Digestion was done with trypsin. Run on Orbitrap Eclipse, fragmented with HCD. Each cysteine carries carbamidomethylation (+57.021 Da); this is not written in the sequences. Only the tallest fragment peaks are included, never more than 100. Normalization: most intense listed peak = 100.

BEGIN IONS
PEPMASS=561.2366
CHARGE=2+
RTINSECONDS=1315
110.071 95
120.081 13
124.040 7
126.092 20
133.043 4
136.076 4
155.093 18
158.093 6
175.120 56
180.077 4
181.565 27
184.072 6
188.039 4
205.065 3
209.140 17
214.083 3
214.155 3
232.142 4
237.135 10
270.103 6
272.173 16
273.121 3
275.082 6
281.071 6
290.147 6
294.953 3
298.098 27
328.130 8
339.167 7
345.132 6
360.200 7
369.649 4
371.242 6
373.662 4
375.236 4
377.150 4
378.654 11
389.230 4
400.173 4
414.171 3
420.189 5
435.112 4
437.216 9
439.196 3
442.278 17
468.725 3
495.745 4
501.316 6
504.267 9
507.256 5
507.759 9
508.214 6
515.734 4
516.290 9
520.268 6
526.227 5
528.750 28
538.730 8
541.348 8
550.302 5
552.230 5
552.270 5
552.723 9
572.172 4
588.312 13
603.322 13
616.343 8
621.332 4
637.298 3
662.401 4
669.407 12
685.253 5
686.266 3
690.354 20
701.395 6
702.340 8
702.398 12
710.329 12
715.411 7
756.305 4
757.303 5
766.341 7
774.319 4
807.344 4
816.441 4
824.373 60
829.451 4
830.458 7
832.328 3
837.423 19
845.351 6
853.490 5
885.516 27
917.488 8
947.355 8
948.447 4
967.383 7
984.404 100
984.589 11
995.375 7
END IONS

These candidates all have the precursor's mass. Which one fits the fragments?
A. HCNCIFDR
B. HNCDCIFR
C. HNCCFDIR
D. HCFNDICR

A, namely HCNCIFDR. Matched b and y ion counts: 12 for A, 4 for B, 6 for C and 5 for D.

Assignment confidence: near certain
Matched peaks: y1 = 175.120; y2 = 290.147; y3 = 437.216; y4 = 550.302; y5 = 710.329; y6 = 824.373; y7 = 984.404; b2 = 298.098; b4 = 572.172; b5 = 685.253; b6 = 832.328; b7 = 947.355; y1-NH3 = 158.093; y2-NH3 = 273.121; y3-NH3 = 420.189; y6-NH3 = 807.344; y7-NH3 = 967.383; a2 = 270.103; parent-H2O(2+) = 552.230; parent-NH3(2+) = 552.723; internal CN = 275.082; internal CNC = 435.112; immonium H = 110.071; immonium F = 120.081; immonium C(cam) = 133.043
Probably co-isolated: GM(+15.99)TM(+15.99)QVAVPR (2+), giving b2 = 205.065; y2 = 272.173; y3 = 371.242; y4 = 442.278; y5 = 541.348; y6 = 669.407; y7 = 816.441; y8 = 917.488